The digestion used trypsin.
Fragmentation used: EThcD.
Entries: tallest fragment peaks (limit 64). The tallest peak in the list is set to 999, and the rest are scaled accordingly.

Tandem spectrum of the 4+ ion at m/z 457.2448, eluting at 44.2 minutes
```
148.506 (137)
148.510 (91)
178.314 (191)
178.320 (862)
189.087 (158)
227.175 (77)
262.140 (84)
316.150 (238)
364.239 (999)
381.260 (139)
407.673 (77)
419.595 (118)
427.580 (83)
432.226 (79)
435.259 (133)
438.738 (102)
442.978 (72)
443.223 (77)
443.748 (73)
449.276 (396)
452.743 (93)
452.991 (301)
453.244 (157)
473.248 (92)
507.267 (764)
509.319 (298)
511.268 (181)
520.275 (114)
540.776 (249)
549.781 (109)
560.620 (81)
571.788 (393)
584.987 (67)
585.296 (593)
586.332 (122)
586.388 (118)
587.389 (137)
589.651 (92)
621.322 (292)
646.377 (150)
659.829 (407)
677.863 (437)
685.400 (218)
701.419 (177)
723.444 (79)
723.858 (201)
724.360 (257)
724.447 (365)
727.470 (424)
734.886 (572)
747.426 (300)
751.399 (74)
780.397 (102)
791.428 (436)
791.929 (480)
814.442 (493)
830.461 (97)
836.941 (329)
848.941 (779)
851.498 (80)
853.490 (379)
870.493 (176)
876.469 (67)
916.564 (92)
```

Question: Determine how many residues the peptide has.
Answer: 15 amino acid residues.

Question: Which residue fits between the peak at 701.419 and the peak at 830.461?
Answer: The residue matching the gap of 129.042 is glutamate (E), residue mass 129.043.

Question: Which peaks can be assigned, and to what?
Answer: c14++ 848.941 | c8++ 507.267 | c12++ 734.886 | z7 814.442 | c13++ iso1 791.929 | c11++ 677.863 | c13++ 791.428 | z11++ 659.829 | c9++ 571.788 | z14++ 836.941 | parent-NH3++++ 452.991 | c6 747.426 | c4 509.319 | c10++ 621.322 | z12++ iso1 724.360 | z9++ 540.776 | z6 685.400 | z12++ 723.858 | y6 701.419 | parent-NH3++++ iso1 453.244 | c5 646.377 | c3 381.260 | z5 586.332 | z13++ 780.397 | c7++ 438.738 | y7 830.461 | parent-H2O++++ 452.743 | z4 473.248 | y2 262.140 | b14+++ 560.620 | internal LI 227.175 | c7 876.469

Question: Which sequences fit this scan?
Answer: HLIQHTEHEVLNLDK
Probability: 99%

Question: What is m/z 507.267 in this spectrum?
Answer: What appears at m/z 507.267 is c8++, namely the first 8 residues (HLIQHTEH), charge 2+.